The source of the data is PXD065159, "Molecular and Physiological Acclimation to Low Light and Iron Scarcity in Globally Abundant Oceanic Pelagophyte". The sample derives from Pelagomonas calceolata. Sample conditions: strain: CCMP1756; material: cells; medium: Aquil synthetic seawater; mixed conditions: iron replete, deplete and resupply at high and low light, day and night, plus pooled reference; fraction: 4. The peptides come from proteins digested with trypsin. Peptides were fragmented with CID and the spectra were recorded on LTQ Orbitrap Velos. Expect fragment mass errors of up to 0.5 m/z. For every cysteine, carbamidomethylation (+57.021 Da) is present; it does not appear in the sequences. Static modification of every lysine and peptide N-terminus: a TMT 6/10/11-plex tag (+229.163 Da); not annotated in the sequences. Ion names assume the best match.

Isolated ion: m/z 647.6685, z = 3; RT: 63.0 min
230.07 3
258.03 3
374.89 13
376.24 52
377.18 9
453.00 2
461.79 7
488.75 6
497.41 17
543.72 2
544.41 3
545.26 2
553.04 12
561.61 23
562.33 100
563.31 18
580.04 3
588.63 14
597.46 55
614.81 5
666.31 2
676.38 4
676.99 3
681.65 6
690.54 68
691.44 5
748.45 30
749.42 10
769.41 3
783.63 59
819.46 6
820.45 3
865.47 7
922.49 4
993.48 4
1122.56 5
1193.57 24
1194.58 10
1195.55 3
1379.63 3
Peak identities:
376.24 y1 +K
562.33 y2 +W
748.45 y3 +W
374.89 y3^2+
819.46 y4 +A
865.47 b6
922.49 b7 +G
461.79 b7^2+
993.48 b8 +A
497.41 b8^2+
1122.56 b9 +E
561.61 b9^2+
1193.57 b10 +A
597.46 b10^2+
1379.63 b11 +W
690.54 b11^2+
783.63 b12^2+ +W
544.41 y2-H2O
553.04 b9-H2O^2+
588.63 b10-H2O^2+
563.31 y2 isotope
749.42 y3 isotope
820.45 y4 isotope
1194.58 b10 isotope
Proposed peptide: FGTNSEGAEAWWK
How sure: 0.99
Alternatives: none in contention
Modifications: only the fixed ones
Elemental formula: C84[13C]8H131N19[15N]2O25
Theoretical neutral mass: 1939.9834 Da
Error: +0.1 ppm
Cleavages seen: 7 of 12
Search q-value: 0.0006
Protein match: Uncharacterized protein (PECAL_3P05390, A0A8J2SDF8)
Residues: 102-114
Protein's organism: Pelagomonas calceolata
Measured neutral mass: 1939.984 Da
Order not fixed by the main ion series: F1-E6